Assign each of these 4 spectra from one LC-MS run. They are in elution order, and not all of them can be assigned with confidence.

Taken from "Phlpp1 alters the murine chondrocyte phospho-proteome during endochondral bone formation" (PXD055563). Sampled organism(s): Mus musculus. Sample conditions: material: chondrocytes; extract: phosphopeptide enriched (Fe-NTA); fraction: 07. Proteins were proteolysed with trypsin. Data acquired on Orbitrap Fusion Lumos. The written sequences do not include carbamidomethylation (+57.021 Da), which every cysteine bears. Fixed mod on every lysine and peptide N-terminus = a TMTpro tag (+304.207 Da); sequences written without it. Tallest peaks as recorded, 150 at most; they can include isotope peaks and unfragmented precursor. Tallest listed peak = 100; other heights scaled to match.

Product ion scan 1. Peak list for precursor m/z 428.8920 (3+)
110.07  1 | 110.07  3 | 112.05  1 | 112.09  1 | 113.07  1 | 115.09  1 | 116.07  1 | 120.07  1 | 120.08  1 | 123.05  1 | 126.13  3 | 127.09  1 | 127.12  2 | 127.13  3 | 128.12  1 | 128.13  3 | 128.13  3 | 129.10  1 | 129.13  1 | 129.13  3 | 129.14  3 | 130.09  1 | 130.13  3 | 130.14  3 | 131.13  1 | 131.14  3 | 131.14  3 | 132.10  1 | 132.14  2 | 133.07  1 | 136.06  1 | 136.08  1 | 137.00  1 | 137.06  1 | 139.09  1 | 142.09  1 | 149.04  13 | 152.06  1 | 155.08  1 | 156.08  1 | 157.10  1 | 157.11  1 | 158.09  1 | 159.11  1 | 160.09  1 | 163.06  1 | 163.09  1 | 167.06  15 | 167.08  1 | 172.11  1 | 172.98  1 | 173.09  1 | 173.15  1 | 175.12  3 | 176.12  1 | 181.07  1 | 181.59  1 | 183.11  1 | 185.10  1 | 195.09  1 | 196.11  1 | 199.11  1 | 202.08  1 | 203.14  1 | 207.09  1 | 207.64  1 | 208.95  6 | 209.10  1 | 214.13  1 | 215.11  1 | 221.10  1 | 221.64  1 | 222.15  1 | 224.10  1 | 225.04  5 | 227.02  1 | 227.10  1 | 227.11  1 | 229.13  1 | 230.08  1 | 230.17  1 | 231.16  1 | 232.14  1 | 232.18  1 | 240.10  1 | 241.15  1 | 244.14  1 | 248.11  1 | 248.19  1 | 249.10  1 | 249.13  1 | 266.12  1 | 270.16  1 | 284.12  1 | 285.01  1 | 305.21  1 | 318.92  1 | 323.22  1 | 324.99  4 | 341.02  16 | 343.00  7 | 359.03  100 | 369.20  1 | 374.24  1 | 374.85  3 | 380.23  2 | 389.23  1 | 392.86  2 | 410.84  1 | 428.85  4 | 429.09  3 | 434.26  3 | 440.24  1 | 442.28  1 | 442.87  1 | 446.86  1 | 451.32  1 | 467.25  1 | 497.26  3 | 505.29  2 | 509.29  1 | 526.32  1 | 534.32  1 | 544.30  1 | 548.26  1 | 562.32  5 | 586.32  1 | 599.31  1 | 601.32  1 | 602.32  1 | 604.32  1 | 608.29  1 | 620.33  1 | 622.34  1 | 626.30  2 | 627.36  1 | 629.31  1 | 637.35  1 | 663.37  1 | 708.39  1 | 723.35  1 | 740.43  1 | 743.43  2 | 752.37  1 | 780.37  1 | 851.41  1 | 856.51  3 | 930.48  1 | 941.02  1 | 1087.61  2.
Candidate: EAGPEGAHGR
Estimated probability: 90%
Precursor mass error: -0.1 ppm; Order taken from the database: none
Fragment assignments:
  110.07 imm. H
  112.09 imm. R-NH3
  126.13 reporter ion
  127.12 reporter ion
  127.13 reporter ion
  128.12 reporter ion
  128.13 reporter ion
  128.13 reporter ion
  129.13 reporter ion
  129.13 reporter ion
  129.14 reporter ion
  130.13 reporter ion
  130.14 reporter ion
  131.13 reporter ion
  131.14 reporter ion
  131.14 reporter ion
  132.14 reporter ion
  157.11 y1-H2O
  158.09 y1-NH3
  175.12 y1
  176.12 y1 M+1
  185.10 y3(2+)
  214.13 y2-H2O
  215.11 y2-NH3
  232.14 y2
  249.13 y5(2+)
  305.21 intact tag
  369.20 y3
  434.26 b1
  440.24 y4
  497.26 y5
  505.29 b2
  534.32 a3
  544.30 b3-H2O
  562.32 b3
  608.29 y6-H2O
  626.30 y6
  723.35 y7
  780.37 y8
  851.41 y9

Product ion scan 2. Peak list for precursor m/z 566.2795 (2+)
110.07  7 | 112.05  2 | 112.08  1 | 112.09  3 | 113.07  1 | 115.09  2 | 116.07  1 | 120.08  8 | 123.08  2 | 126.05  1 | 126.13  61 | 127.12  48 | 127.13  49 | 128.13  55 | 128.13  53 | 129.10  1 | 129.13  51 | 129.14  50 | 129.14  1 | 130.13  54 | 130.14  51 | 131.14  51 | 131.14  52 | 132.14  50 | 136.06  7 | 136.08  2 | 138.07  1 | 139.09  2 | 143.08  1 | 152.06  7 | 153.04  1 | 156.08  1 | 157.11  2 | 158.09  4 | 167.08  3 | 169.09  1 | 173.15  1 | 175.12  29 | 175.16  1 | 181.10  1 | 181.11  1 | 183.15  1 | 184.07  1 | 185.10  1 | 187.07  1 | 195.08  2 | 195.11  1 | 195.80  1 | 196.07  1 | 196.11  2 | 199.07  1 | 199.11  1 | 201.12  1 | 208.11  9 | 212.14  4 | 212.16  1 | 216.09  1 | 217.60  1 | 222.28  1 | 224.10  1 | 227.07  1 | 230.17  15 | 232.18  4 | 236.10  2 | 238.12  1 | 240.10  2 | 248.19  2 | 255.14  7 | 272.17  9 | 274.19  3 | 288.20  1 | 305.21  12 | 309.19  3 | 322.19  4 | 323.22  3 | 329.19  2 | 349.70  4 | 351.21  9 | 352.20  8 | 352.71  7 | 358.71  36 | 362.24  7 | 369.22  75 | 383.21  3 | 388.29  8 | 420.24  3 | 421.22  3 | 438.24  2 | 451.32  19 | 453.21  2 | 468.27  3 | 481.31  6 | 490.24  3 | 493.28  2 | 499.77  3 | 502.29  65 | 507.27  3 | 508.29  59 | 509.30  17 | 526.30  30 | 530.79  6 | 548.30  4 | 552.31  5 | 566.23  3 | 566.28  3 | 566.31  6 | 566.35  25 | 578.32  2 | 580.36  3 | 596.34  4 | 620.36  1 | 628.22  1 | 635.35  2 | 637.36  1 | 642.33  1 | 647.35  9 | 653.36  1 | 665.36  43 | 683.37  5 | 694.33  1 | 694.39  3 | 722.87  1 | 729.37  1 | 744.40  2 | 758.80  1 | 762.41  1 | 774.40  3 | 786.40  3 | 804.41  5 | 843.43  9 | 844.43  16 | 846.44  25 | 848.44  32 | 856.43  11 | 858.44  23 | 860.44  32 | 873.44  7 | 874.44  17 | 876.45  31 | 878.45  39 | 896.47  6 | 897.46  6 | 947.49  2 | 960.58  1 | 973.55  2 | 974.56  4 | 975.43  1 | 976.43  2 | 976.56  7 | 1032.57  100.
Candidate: GFSS(ph)PPR
Estimated probability: 99%
Precursor mass error: -0.1 ppm; Order taken from the database: none
Fragment assignments:
  112.09 imm. R-NH3
  120.08 imm. F
  126.13 reporter ion
  127.12 reporter ion
  127.13 reporter ion
  128.13 reporter ion
  128.13 reporter ion
  129.13 reporter ion
  129.14 reporter ion
  129.14 reporter ion
  130.13 reporter ion
  130.14 reporter ion
  131.14 reporter ion
  131.14 reporter ion
  132.14 reporter ion
  157.11 y1-H2O
  158.09 y1-NH3
  175.12 y1
  255.14 y2-NH3
  272.17 y2
  305.21 intact tag
  351.21 y3-H2O
  352.20 y3-NH3
  362.24 b1
  369.22 y3
  438.24 y4-H3PO4
  481.31 a2
  509.30 b2
  566.28 parent(2+)
  578.32 b3-H2O
  596.34 b3
  665.36 b4-H3PO4
  762.41 b5-H3PO4

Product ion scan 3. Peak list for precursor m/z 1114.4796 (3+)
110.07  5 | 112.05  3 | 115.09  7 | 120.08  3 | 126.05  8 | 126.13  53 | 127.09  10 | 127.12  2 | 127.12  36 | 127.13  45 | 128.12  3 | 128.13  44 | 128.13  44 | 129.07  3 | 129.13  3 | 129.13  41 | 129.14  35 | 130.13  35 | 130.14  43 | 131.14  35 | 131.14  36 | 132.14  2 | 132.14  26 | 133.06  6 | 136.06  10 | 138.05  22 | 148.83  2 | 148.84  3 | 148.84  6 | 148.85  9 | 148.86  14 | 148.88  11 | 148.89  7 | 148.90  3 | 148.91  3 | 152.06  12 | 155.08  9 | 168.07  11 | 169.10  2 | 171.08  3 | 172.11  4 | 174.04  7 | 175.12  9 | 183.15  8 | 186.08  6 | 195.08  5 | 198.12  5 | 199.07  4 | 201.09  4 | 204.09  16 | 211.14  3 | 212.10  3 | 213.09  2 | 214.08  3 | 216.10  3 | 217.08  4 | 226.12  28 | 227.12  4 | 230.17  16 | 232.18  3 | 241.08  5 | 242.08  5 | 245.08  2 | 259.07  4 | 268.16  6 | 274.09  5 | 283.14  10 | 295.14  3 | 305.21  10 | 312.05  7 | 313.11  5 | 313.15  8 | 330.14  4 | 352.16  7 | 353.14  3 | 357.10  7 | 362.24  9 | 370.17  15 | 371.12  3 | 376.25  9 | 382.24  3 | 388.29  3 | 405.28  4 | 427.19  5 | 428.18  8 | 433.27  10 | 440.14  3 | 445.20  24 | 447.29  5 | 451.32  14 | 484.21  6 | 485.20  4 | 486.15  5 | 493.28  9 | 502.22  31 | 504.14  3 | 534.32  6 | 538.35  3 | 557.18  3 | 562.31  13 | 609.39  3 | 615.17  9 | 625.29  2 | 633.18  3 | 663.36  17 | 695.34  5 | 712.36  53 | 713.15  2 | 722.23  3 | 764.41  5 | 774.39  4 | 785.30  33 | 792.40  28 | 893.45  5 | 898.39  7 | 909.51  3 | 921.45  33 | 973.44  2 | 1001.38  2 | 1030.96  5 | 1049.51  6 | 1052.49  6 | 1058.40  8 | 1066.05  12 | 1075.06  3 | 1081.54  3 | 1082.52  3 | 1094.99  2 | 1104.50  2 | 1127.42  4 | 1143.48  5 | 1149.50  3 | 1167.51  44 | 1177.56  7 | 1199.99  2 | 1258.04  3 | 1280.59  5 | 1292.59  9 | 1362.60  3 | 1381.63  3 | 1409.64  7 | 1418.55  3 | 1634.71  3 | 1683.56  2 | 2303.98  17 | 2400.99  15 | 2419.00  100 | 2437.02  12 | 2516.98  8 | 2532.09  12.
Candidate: GATEEEQQDS(ph)GSEPRGDEDDIPLGPQSN
Estimated probability: 60%
Next best: GATEEEQQDSGS(ph)EPRGDEDDIPLGPQSN (40%)
Same sequence; the site is what is uncertain.
Fragment assignments (best match):
  126.13 reporter ion
  127.09 int GP-CO
  127.12 reporter ion
  127.12 reporter ion
  127.13 reporter ion
  128.12 reporter ion
  128.13 reporter ion
  128.13 reporter ion
  129.13 reporter ion
  129.13 reporter ion
  129.14 reporter ion
  130.13 reporter ion
  130.14 reporter ion
  131.14 reporter ion
  131.14 reporter ion
  132.14 reporter ion
  132.14 reporter ion
  155.08 int GP
  183.15 int IP-CO
  198.12 int PQ-CO
  199.07 int SE-H2O
  211.14 int IP
  216.10 int QS
  217.08 int SE
  226.12 int PQ
  227.12 int PQ M+1
  245.08 int DE
  268.16 int PLG
  283.14 int GPQ
  295.14 int PQS-H2O
  305.21 intact tag
  313.15 int PQS
  330.14 y3-H2O
  362.24 b1
  370.17 int GPQS
  405.28 a2
  427.19 y4-H2O
  428.18 y4-NH3
  433.27 b2
  445.20 y4
  484.21 y5-H2O
  485.20 y5-NH3
  493.28 int PLGPQ
  502.22 y5
  534.32 b3
  663.36 b4
  695.34 y7-NH3
  712.36 y7
  764.41 a5
  774.39 b5-H2O
  792.40 b5
  893.45 a6
  921.45 b6
  1049.51 b7
  1094.99 b18-H3PO4(2+)
  1167.51 y11-NH3
  1177.56 b8
  1292.59 b9
  1634.71 b13-H3PO4
  2303.98 b19-H3PO4
  2419.00 b20-H3PO4
  2516.98 b20
  2532.09 b21-H3PO4

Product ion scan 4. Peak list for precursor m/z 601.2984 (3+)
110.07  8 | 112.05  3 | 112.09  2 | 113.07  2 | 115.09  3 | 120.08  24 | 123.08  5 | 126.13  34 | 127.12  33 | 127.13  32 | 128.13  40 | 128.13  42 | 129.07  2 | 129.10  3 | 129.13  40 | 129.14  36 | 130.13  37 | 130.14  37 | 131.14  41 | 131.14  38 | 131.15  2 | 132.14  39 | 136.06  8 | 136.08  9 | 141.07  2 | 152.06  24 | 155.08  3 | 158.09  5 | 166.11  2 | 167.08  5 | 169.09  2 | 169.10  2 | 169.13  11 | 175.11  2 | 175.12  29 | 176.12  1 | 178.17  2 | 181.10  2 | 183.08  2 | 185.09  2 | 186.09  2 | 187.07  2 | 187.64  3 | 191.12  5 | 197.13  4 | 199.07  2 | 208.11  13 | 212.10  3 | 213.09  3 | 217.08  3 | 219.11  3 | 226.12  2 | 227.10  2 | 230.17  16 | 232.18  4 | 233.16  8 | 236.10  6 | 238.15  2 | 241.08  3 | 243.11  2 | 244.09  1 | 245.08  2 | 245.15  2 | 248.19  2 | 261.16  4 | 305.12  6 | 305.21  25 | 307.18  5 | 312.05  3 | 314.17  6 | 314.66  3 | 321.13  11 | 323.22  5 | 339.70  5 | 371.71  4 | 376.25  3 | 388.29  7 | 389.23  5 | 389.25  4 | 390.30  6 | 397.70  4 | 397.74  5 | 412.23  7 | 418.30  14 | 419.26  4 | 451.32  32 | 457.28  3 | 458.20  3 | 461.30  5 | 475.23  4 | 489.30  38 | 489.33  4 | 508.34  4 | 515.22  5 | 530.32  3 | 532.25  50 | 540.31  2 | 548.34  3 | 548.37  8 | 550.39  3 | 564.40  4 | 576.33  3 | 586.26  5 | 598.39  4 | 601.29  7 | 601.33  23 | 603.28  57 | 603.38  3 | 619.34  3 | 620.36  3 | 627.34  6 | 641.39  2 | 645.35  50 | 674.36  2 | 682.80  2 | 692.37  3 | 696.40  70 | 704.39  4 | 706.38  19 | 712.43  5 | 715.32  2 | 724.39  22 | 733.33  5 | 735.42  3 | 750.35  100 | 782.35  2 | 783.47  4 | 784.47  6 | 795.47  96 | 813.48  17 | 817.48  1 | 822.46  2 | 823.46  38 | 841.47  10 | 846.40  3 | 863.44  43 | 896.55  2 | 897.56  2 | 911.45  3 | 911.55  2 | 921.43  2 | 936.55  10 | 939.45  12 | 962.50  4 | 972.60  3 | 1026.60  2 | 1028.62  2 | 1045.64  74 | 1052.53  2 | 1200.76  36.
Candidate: PSSS(ph)PVIFAGGQDR
Estimated probability: 98%
Precursor mass error: +0.1 ppm; Order taken from the database: P1-S2, S4-P5, G11-D13
Fragment assignments:
  112.09 imm. R-NH3
  120.08 imm. F
  126.13 reporter ion
  127.12 reporter ion
  127.13 reporter ion
  128.13 reporter ion
  128.13 reporter ion
  129.13 reporter ion
  129.14 reporter ion
  130.13 reporter ion
  130.14 reporter ion
  131.14 reporter ion
  131.14 reporter ion
  131.15 reporter ion
  132.14 reporter ion
  158.09 y1-NH3
  175.12 y1
  176.12 y1 M+1
  186.09 int AGG
  243.11 int GGQ
  305.21 intact tag
  458.20 y4-NH3
  461.30 a2
  475.23 y4
  489.30 b2
  515.22 y5-NH3
  532.25 y5
  548.34 a3
  576.33 b3
  586.26 y6-NH3
  603.28 y6
  645.35 b4-H3PO4
  733.33 y7-NH3
  750.35 y7
  841.47 b6-H3PO4
  846.40 y8-NH3
  863.44 y8
  911.45 a6
  939.45 b6
  962.50 y9
  1052.53 b7